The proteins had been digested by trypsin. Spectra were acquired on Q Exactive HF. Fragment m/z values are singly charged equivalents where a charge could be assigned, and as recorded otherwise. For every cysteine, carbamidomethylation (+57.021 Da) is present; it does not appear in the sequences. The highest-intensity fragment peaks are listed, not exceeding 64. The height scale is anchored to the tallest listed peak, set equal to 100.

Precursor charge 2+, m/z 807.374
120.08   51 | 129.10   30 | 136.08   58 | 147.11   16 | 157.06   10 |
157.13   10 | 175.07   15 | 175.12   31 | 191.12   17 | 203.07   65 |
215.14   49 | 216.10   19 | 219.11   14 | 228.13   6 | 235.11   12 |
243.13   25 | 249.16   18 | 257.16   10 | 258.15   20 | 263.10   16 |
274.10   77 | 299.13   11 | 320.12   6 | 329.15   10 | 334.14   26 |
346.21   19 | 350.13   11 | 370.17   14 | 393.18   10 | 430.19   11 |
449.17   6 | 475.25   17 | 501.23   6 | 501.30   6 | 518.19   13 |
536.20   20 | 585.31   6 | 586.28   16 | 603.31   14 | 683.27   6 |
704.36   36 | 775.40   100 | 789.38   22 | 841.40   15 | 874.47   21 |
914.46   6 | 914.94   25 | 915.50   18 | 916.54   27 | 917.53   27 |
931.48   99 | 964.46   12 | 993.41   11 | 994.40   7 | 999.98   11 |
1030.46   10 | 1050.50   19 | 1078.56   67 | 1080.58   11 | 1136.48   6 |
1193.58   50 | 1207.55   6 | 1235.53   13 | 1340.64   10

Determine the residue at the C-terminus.
It is lysine (K).

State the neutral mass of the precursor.
M = (m/z − 1.00728) × 2 = 1612.733 Da.

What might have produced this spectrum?
SDAFDFGVATQEAQK
Certainty: 99%

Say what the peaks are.
120.08 -> immonium F; 129.10 -> y1-H2O+; 147.11 -> y1+; 175.07 -> a2+; 191.12 -> internal-AF-CO; 203.07 -> b2+; 219.11 -> internal-AF; 228.13 -> internal-GVA; 235.11 -> internal-FD-CO; 257.16 -> y2-H2O+; 258.15 -> y2-NH3+; 263.10 -> internal-FD; 274.10 -> b3+; 320.12 -> internal-DFG; 329.15 -> internal-QEA; 334.14 -> internal-DAF; 346.21 -> y3+; 430.19 -> internal-ATQE; 449.17 -> internal-DAFD; 475.25 -> y4+; 518.19 -> b5-H2O+; 536.20 -> b5+; 586.28 -> y5-NH3+; 603.31 -> y5+; 683.27 -> b6+; 704.36 -> y6+; 775.40 -> y7+; 914.46 -> y9-NH3+; 931.48 -> y9+; 1078.56 -> y10+; 1193.58 -> y11+; 1340.64 -> y12+

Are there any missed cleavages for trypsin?
None were missed.

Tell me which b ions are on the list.
b2, b3, b5 and b6.

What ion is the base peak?
The ion y7+ gives the peak at m/z 775.40; it corresponds to the last 7 residues (ATQEAQK), charge 1+.